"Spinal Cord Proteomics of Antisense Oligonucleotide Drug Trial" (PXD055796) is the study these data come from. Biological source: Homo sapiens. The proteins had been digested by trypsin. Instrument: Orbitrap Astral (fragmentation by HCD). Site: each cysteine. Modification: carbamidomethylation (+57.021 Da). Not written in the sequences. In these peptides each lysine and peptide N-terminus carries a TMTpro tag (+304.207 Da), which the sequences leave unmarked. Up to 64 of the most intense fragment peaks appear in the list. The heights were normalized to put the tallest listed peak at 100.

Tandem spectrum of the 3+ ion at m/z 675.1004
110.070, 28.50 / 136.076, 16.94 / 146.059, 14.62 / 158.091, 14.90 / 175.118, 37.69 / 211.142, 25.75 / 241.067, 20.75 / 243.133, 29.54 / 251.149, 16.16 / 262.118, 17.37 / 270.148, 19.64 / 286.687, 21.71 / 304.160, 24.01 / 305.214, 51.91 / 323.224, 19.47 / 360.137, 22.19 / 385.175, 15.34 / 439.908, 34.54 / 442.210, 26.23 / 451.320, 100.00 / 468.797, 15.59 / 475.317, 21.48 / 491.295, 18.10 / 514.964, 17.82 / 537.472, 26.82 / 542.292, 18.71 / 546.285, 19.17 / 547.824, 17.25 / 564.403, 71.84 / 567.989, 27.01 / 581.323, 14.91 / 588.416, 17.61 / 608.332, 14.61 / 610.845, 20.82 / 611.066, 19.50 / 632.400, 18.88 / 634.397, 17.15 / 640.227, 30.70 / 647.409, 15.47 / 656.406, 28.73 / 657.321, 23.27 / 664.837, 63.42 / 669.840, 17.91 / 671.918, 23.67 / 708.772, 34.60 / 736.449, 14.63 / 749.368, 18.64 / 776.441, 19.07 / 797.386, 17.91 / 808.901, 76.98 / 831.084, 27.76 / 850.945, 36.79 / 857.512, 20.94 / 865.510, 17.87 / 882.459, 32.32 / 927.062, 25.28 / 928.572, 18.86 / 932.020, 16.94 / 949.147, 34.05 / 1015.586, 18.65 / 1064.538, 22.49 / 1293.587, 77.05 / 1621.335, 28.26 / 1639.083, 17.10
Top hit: GILPGVSPLALHIK
Estimated confidence: 90%
Precursor mass error: -2.8 ppm
Explained intensity: 18%
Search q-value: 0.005
Protein: Inactive phospholipase C-like protein 1 (PLCL1, Q15111)
Taxon: Homo sapiens
Fragment ions:
451.320: y1
564.403: y2
475.317: b2
928.572: b7
632.400: y9-H2O 2+
110.070: imm(H)
305.214: cleaved tag